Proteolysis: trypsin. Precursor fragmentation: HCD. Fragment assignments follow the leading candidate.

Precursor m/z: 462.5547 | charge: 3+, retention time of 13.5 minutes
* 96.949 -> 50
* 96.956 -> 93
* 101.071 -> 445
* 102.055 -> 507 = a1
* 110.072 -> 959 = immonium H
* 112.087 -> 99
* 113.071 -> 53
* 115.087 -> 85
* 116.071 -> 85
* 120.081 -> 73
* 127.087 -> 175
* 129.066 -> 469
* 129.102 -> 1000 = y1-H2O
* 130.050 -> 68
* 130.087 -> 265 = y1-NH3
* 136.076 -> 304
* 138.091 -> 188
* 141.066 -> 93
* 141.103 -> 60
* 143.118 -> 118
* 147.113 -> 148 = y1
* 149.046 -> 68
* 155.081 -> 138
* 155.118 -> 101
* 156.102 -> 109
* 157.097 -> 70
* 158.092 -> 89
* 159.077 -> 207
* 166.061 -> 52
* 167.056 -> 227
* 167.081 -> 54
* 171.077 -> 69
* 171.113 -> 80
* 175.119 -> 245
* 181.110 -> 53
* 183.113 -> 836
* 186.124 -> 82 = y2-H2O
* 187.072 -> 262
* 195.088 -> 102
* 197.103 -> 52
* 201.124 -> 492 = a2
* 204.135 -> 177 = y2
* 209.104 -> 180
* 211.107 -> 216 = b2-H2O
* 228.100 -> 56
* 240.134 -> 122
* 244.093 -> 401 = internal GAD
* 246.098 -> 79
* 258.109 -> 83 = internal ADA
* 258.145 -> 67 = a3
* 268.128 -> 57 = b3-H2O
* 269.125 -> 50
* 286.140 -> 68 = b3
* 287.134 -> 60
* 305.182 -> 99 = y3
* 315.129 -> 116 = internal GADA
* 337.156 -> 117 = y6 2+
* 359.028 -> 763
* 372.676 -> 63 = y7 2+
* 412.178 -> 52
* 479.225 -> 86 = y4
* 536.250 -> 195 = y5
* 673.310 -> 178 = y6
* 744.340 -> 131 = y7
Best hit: EVGADAVAHGC(pam)TGK [very likely]
Formula: C56H92N18O21S | Share of listed intensity explained: 45% | Cleavages seen: 8 of 13 | Precursor neutral mass: 1384.642 Da